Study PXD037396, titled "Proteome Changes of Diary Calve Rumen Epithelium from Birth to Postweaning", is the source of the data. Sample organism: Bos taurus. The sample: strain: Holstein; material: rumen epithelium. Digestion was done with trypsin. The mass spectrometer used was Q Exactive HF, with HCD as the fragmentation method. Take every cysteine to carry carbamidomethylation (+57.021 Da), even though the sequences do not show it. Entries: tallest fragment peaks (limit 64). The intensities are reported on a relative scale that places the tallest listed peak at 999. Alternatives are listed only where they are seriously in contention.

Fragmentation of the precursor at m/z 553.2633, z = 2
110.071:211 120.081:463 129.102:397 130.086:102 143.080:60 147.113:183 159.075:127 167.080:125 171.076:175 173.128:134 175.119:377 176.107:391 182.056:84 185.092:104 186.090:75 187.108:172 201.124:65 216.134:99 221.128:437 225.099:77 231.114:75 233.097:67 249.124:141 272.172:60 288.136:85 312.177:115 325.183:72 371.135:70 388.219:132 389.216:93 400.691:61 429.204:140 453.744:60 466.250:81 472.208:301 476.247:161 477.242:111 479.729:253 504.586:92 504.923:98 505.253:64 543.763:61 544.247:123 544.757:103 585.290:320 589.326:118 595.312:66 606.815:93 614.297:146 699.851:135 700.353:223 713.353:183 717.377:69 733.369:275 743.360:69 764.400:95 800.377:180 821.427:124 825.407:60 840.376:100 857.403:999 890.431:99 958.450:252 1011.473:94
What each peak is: y1 +R at 175.119 | y2 +H at 312.177 | y3 +C at 472.208 | y4 +I at 585.290 | y5 +Q at 713.353 | y6 +S at 800.377 | y6^2+ at 400.691 | y7 +G at 857.403 | y7^2+ at 429.204 | y8 +T at 958.450 | y8^2+ at 479.729 | b2 +FT at 249.124 | y7-NH3 at 840.376 | b2-H2O at 231.114 | b3-H2O at 288.136 | a2 at 221.128 | int. TG at 159.075 | H immonium at 110.071 | F immonium at 120.081
Peptide call: FTGSQICHR
Est. probability: 0.99
Mods: only the fixed ones
Formula: C46H72N16O14S
Monoisotopic mass: 1104.5135 Da
Error: -1.3 ppm
Matched intensity: 47%
Backbone bonds with an ion: 8 of 8
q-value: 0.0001
Species: Bos taurus